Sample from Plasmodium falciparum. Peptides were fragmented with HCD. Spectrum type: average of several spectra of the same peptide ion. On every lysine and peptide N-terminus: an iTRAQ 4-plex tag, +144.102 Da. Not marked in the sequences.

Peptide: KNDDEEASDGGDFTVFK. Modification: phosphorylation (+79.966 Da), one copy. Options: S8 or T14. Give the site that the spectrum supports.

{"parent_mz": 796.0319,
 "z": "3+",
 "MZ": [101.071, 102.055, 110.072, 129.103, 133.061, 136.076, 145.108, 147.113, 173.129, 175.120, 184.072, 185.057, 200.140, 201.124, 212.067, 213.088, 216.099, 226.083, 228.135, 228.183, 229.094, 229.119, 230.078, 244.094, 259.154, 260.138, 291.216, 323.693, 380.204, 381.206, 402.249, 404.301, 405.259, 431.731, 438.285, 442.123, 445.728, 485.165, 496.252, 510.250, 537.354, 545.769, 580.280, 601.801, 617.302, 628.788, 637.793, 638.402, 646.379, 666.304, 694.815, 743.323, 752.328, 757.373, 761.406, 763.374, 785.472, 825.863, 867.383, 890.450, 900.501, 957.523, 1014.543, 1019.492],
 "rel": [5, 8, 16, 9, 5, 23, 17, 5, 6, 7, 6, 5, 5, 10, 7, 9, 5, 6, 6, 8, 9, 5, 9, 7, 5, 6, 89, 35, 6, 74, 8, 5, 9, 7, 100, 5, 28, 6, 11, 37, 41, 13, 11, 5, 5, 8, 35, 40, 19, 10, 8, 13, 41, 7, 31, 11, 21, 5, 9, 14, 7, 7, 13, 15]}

A fit to y4 at 638.402, y5 at 785.472 and y8 at 1014.543 is obtained with S8 and not with T14. The site is S8, and the peptide is written KNDDEEAS[Phospho]DGGDFTVFK.

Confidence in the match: confident
Annotation: Imm-E 102.055 | tag ion 145.108 | internal TV-28 173.129 | internal TV 201.124 | internal ND 230.078 | y1 291.216 | b3^2+ 323.693 | b4^2+ 381.206 | y2 438.285 | b5^2+ 445.728 | b6^2+ 510.250 | y3 537.354 | b7^2+ 545.769 | b8-98^2+ 580.280 | b9-98^2+ 637.793 | y4 638.402 | b3 646.379 | b10-98^2+ 666.304 | b11-98^2+ 694.815 | b12-98^2+ 752.328 | b4 761.406 | p-98^3+ 763.374 | y5 785.472 | b13-98^2+ 825.863 | b5 890.450 | y6 900.501 | y7 957.523 | y8 1014.543 | b6 1019.492